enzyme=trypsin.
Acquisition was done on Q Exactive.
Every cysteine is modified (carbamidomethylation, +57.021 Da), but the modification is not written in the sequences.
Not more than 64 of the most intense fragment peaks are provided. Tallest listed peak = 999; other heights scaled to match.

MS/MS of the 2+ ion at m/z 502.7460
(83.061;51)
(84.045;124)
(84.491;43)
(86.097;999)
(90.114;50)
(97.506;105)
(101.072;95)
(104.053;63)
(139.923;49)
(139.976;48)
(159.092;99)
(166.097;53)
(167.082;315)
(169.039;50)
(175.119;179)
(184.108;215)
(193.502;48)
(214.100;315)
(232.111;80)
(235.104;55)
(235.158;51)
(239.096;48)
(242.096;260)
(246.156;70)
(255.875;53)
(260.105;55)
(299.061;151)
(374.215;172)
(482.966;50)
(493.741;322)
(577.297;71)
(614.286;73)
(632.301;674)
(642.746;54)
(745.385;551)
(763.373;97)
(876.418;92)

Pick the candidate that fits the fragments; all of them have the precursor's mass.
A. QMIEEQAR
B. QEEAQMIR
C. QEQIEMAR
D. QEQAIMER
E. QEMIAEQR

Candidate A. Totals of matched b and y ions: 7 for A, 2 for B, 3 for C, 2 for D and 2 for E.

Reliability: 99%
Fragment matches:
84.045	imm E-H2O
86.097	imm L/I
101.072	a1
104.053	imm M
175.119	y1
232.111	a2
242.096	b2-H2O
246.156	y2
260.105	b2
374.215	y3
493.741	prec-H2O(2+)
614.286	y5-H2O
632.301	y5
745.385	y6
876.418	y7